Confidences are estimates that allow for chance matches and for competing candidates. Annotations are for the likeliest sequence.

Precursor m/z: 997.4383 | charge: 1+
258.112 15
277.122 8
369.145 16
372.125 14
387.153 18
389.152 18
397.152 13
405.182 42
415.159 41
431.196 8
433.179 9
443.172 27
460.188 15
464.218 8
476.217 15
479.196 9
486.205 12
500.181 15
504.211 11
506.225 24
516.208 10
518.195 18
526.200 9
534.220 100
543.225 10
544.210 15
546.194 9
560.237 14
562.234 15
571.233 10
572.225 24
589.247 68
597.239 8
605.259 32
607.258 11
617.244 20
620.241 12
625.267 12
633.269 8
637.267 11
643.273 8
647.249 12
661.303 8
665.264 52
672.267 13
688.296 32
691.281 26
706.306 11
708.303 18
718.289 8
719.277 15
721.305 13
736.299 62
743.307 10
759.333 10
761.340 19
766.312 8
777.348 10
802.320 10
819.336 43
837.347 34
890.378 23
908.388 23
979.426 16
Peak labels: 534.220 [b4], 736.299 [b6], 665.264 [b5], 819.336 [b7-H2O], 405.182 [b3], 837.347 [b7], 506.225 [a4], 890.378 [b8-H2O], 908.388 [b8], 518.195 [EQEM internal], 387.153 [EQE internal], 708.303 [a6], 389.152 [QEM internal], 369.145 [EQE-H2O internal], 979.426 [p-H2O], 460.188 [QEMA internal], 719.277 [b6-NH3], 721.305 [y7], 647.249 [b5-H2O], 637.267 [a5], 516.208 [b4-H2O], 433.179 [EMAT internal], 277.122 [b2], 464.218 [y5], 718.289 [b6-H2O]
First choice: FEQEMATAA
Reliability: 0.99
Could also be: none
Modified residues: none | Explained intensity: 50% | Backbone bonds with an ion: 7 of 8 | Observed mass: 996.431 Da

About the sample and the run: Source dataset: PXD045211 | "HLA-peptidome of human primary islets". The sample was prepared from Homo sapiens. The sample: material: pancreatic islets; clinical group: non-diabetic donor; treatment: none (untreated); extract: HLA class I-bound peptides (W6/32 immunoprecipitation). Protease digestion: not performed. The mass spectrometer was timsTOF SCP.